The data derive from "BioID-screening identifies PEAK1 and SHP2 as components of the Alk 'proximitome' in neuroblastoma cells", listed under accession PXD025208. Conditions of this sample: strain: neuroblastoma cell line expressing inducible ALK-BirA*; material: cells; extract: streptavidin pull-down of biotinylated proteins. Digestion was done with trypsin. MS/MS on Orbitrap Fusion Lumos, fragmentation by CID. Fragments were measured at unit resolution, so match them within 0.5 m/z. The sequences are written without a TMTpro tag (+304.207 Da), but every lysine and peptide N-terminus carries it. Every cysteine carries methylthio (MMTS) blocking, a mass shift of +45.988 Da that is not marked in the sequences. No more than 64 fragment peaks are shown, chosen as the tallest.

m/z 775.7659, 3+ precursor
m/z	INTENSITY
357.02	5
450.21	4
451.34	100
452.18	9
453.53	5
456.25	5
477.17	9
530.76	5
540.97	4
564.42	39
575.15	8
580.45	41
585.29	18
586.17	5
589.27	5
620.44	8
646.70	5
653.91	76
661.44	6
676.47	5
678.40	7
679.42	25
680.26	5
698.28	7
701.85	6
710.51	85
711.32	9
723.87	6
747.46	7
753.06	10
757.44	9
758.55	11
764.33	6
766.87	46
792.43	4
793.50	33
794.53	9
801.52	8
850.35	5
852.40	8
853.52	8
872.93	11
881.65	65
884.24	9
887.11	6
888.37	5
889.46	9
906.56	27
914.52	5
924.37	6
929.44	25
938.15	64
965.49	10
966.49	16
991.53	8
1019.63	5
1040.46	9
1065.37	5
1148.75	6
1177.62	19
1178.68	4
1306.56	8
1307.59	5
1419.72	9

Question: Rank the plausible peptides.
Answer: {"SVENQESVEIINDLK": "99%"}

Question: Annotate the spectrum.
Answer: 451.34 is y1, 710.51 is b10++, 653.91 is b9++, 881.65 is b13++, 938.15 is b14++, 766.87 is b11++, 580.45 is b8-H2O++, 564.42 is y2, 793.50 is y4, 906.56 is y5, 679.42 is y3, 1177.62 is b8, 872.93 is b13-H2O++ or b13-NH3++, 794.53 is y4 iso1, 889.46 is y5-NH3, 1419.72 is b10, 452.18 is y1 iso1, 991.53 is b6, 1306.56 is b9, 620.44 is b3, 575.15 is y7++, 661.44 is y3-H2O, 1148.75 is y7, 530.76 is b7-H2O++, 1307.59 is b9 iso1, 680.26 is y3 iso1, 589.27 is b8++, 1019.63 is y6, 1178.68 is b8 iso1

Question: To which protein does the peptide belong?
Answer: Protein ELYS (AHCTF1, Q8WYP5), residues 1878 to 1892.